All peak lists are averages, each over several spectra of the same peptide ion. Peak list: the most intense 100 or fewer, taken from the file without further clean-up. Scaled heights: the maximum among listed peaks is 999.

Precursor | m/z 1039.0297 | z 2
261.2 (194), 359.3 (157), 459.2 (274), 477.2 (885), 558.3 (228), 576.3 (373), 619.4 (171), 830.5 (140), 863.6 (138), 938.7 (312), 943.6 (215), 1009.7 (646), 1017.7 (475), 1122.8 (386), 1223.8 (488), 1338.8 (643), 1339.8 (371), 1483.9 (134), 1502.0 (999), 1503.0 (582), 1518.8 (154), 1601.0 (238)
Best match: SMEEVYDTLAEHLLSVLK 99%
Monoisotopic mass: 2076.0449 Da; Intensity explained: 84%
Identified fragments:
- 359.3: y(3)
- 459.2: b(4)-H2O
- 477.2: b(4)
- 558.3: b(5)-H2O
- 576.3: b(5)
- 938.7: y(8)
- 1009.7: y(9)
- 1122.8: y(10)
- 1223.8: y(11)
- 1338.8: y(12)
- 1339.8: y(12) iso1
- 1483.9: y(13)-H2O
- 1502.0: y(13)
- 1503.0: y(13) iso1
- 1518.8: b(13)
- 1601.0: y(14)

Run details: Derived from Zea mays. Fragmentation was done with HCD. Fragments were measured at unit resolution, so match them within 0.5 m/z.